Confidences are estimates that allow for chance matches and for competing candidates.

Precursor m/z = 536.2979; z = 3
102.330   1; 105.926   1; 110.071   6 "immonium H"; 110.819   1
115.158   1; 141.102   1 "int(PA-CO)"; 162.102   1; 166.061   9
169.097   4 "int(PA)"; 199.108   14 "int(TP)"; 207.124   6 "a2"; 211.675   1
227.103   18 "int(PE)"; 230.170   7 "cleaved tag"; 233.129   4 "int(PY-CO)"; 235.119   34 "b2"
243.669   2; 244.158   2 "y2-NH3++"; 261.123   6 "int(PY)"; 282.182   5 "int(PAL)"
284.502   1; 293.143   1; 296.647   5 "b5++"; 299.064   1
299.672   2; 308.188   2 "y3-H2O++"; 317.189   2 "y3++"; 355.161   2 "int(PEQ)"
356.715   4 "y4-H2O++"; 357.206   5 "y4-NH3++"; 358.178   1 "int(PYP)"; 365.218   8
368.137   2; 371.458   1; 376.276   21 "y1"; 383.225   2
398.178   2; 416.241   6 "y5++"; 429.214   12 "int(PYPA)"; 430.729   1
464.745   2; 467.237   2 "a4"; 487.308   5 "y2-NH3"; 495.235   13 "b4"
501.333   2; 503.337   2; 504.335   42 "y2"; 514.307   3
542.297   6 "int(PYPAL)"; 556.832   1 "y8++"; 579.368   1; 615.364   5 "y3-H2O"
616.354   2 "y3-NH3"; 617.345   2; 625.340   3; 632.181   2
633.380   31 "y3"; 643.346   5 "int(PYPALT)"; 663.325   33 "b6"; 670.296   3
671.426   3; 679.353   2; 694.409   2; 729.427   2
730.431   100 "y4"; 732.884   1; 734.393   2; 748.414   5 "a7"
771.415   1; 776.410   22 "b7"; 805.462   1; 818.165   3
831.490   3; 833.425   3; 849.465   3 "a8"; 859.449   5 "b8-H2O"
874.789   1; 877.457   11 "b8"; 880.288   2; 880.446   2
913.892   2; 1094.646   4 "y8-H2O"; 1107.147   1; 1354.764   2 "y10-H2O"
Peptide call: PHPYPALTPEQK[TMT6plex]
P(correct): 99%
Molecular formula: C72[13C]4H116N17[15N]O20; Calculated monoisotopic mass: 1605.8718 Da; Mass error: +0.1 ppm; Cleavages seen: 9 of 11; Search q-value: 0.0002; Measured neutral mass: 1605.872 Da; Stretches of unproven order: P1-H2, P3-Y4

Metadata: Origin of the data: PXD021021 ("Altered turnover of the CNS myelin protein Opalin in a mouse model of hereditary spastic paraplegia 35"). Taxon: Mus musculus. Sample details: material: brain myelin; mixed conditions: wild type and FA2H knockout at 6, 13 and 17 months. The proteins were cleaved with trypsin. Instrument = LTQ Orbitrap Velos. Note that fragments of known charge are reported as if singly charged.